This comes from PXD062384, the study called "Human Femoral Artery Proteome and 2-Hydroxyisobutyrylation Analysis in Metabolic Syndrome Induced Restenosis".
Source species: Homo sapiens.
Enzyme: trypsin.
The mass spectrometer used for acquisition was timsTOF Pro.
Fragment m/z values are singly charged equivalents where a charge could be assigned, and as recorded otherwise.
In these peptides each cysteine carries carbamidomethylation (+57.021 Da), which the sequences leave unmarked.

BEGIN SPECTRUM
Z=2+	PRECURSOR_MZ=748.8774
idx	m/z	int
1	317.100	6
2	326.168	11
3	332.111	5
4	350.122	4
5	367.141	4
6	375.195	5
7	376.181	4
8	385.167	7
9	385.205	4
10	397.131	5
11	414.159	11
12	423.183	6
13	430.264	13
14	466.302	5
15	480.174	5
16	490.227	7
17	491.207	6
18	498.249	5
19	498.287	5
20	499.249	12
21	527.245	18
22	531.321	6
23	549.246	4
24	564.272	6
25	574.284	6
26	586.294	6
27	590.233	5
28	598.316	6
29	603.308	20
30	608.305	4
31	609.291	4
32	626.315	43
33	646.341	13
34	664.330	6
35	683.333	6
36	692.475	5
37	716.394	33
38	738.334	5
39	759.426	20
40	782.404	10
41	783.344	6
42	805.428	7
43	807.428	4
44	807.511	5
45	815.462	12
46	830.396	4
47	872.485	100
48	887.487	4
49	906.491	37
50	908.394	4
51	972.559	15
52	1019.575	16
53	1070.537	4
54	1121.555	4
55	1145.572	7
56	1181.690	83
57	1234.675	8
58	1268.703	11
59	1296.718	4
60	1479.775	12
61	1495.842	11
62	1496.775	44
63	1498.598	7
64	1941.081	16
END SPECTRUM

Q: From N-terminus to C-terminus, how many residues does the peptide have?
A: Its length is 13 residues.

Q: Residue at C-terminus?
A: Lysine, written K.

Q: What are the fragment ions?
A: b3-H2O 332.111 | b3 350.122 | y4 430.264 | y5 531.321 | y6 646.341 | b6 738.334 | y7 759.426 | y8 906.491 | y9 1019.575 | y11 1234.675

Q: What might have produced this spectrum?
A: MMSQLFLDTPVSK, 0.99

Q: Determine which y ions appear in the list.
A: y4, y5, y6, y7, y8, y9 and y11.

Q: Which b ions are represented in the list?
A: b3 and b6.

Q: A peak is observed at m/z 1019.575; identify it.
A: m/z 1019.575 is due to y9, that is, the last 9 residues (LFLDTPVSK), charge 1+.

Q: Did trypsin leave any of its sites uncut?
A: No missed cleavages.